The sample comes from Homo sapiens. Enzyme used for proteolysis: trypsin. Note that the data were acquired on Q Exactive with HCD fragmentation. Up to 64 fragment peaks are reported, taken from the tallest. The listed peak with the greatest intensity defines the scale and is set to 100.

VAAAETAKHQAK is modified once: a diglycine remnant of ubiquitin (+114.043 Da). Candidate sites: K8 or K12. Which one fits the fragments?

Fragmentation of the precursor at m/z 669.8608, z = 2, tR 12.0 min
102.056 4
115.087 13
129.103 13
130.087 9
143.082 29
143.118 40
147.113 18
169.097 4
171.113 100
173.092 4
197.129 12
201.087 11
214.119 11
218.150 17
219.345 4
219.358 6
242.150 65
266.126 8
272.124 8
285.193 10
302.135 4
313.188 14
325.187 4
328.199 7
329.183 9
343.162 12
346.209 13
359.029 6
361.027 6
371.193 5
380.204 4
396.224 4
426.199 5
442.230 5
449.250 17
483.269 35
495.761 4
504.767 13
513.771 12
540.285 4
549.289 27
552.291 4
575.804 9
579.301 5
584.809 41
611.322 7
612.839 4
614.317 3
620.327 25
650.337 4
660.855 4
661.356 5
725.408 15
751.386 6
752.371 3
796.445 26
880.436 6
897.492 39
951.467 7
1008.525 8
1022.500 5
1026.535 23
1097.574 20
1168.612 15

On the basis of y1 at 147.113, y2 at 218.150 and y4 at 483.269, the site that fits is K8, not K12. The modification is located at K8, i.e. VAAAETAK[GG]HQAK.

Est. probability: 99%
Marked peaks: 102.056: imm E, 115.087: internal AA-CO, 129.103: y1-H2O, 130.087: y1-NH3, 143.082: internal AA, 143.118: a2, 147.113: y1, 171.113: b2, 173.092: internal TA, 201.087: internal AE, 214.119: internal AAA, 218.150: y2, 242.150: b3, 266.126: internal HQ, 272.124: internal AAE, 285.193: a4, 302.135: internal AET, 313.188: b4, 328.199: y3-H2O, 329.183: y3-NH3, 343.162: internal AAAE, 346.209: y3, 380.204: internal K[GG]H, 442.230: b5, 449.250: y7++, 483.269: y4, 504.767: y8-H2O++, 513.771: y8++, 540.285: y9-H2O++, 549.289: y9++, 552.291: internal TAK[GG]H, 575.804: y10-H2O++, 579.301: internal AK[GG]HQ, 584.809: y10++, 611.322: y11-H2O++, 614.317: b7, 620.327: y11++, 660.855: prec-H2O++, 661.356: prec-H2O++ isotope, 725.408: y5, 796.445: y6, 897.492: y7, 1008.525: y8-H2O, 1026.535: y8, 1097.574: y9, 1168.612: y10